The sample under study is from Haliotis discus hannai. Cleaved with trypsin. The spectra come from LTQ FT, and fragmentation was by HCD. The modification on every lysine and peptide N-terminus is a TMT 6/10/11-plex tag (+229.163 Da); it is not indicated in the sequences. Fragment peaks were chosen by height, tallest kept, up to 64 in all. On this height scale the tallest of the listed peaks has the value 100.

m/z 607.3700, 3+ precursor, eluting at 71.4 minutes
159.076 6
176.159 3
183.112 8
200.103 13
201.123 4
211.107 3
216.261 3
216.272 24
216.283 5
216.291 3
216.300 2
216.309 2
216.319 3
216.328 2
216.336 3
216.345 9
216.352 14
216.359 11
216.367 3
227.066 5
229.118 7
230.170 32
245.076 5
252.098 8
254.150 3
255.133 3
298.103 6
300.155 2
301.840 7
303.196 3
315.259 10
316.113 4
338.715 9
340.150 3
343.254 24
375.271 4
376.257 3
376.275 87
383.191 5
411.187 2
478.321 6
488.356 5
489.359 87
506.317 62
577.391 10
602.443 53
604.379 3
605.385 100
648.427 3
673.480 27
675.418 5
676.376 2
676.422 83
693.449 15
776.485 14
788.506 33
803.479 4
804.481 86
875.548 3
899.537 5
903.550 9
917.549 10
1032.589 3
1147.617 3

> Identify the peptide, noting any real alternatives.
LYVAQVEN(+0.98)ALLK
Conf.: almost certain
Also possible: none

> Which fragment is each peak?
| m/z | ion |
|---|---|
| 376.275 | y1 |
| 489.359 | y2 |
| 602.443 | y3 |
| 673.480 | y4 |
| 788.506 | y5 |
| 917.549 | y6 |
| 343.254 | b1 |
| 506.317 | b2 |
| 605.385 | b3 |
| 676.422 | b4 |
| 804.481 | b5 |
| 903.550 | b6 |
| 1032.589 | b7 |
| 1147.617 | b8 |
| 899.537 | y6-H2O |
| 315.259 | a1 |
| 478.321 | a2 |
| 577.391 | a3 |
| 648.427 | a4 |
| 776.485 | a5 |
| 875.548 | a6 |
| 200.103 | int(AQ) |
| 201.123 | int(VE-CO) |
| 211.107 | int(VE-H2O) |
| 227.066 | int(EN(+0.98)-H2O) |
| 229.118 | int(VE) |
| 245.076 | int(EN(+0.98)) |
| 298.103 | int(EN(+0.98)A-H2O) |
| 300.155 | int(N(+0.98)AL) |
| 316.113 | int(EN(+0.98)A) |
| 230.170 | tag ion |

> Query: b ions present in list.
b1, b2, b3, b4, b5, b6, b7 and b8.

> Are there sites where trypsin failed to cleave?
None.